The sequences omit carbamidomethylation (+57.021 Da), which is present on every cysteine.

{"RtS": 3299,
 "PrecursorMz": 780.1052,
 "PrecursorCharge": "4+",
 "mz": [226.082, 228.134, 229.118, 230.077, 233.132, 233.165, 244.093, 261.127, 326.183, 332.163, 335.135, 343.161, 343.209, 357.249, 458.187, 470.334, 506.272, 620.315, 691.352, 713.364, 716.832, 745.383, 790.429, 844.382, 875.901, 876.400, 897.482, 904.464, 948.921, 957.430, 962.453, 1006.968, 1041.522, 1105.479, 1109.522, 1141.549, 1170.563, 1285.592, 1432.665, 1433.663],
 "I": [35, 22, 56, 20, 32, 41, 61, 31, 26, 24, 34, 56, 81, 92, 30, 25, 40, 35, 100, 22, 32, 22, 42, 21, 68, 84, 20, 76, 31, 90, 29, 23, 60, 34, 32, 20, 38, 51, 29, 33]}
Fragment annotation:
226.082	int. NE-H2O
228.134	int. LN
229.118	b2
230.077	int. ND
244.093	int. NE
326.183	y3-NH3
332.163	int. YPA
335.135	int. YGN
343.161	b3
343.209	y3
458.187	b4
506.272	y4
620.315	y5
691.352	y6
716.832	y12²⁺
844.382	b8-H2O
875.901	y15²⁺
876.400	y15²⁺+i
904.464	y8
948.921	y16-NH3²⁺
957.430	y16²⁺
1006.968	y17²⁺
1041.522	y9
1105.479	b10
1170.563	y10
1285.592	y11
1432.665	y12
1433.663	y12+i
Top candidate: DLNDFGTVNEVYGNFFDEHNVANYPAR [99%]
Formula: C139H193N37O46
Precursor error: +0.5 ppm
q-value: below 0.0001
From protein: Endoribonuclease L-PSP (VSAL_I0517, B6EMC1)
Position in protein: 80-106
Species: Aliivibrio salmonicida
Stretches of unproven order: D1-L2, F5-E10, G13-F15, N20-V21, P25-R27

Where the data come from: The sample is from Aliivibrio salmonicida LFI1238. The sample: strain: LFI1238; medium: minimal medium with 1% beta-chitin as sole carbon source; time: mid-exponential phase. The digestion used trypsin. Measured on Q Exactive (HCD).